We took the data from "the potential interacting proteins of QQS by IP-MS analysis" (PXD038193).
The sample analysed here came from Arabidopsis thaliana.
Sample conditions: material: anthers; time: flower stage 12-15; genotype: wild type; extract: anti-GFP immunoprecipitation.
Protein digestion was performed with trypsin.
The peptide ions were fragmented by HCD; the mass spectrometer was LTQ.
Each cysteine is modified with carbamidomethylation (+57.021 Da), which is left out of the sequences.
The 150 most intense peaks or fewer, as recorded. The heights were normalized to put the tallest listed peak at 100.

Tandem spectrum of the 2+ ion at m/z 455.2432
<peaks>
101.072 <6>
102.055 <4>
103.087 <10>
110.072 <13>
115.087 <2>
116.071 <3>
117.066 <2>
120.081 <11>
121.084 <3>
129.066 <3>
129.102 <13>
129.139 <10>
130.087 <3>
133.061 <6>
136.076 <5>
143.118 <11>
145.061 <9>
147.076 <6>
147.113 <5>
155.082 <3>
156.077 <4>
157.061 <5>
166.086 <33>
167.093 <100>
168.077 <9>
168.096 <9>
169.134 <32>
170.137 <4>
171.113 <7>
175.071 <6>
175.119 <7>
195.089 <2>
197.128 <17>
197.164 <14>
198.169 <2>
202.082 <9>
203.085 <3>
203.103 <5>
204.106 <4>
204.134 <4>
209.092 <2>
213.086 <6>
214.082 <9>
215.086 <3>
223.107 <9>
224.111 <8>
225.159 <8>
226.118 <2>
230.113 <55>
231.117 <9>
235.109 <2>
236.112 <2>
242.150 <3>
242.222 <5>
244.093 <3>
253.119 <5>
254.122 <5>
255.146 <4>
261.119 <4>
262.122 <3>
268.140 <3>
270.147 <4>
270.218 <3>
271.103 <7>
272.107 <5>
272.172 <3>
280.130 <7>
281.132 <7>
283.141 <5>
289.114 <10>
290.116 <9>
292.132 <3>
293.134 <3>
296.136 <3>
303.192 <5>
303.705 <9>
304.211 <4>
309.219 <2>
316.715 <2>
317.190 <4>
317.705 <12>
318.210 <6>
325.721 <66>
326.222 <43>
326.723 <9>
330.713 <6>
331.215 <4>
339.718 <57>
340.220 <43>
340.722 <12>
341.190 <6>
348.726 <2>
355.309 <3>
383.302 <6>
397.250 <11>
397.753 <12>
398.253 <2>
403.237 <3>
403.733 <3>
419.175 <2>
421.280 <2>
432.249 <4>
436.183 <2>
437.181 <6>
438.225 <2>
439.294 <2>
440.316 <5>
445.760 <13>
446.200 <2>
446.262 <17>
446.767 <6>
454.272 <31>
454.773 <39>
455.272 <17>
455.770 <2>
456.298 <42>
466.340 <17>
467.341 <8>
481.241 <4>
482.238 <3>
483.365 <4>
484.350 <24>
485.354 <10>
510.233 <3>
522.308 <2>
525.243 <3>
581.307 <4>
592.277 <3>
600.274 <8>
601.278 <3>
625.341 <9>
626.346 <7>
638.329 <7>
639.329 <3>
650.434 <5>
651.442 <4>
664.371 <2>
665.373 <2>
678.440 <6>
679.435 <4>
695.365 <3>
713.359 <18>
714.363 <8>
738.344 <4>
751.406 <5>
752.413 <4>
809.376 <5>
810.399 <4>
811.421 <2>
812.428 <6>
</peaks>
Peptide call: PVLGSDHGK - 80% or something else - 20%
Measured neutral mass: 908.472 Da
Assigned peaks: 110.072 H immonium, 129.102 y1-H2O, 130.087 y1-NH3, 147.113 y1, 169.134 a2, 170.137 a2 isotope, 197.128 b2, 204.134 y2, 292.132 y6-NH3++, 341.190 y3, 525.243 y5-H2O, 600.274 y6, 601.278 y6 isotope, 713.359 y7, 714.363 y7 isotope, 812.428 y8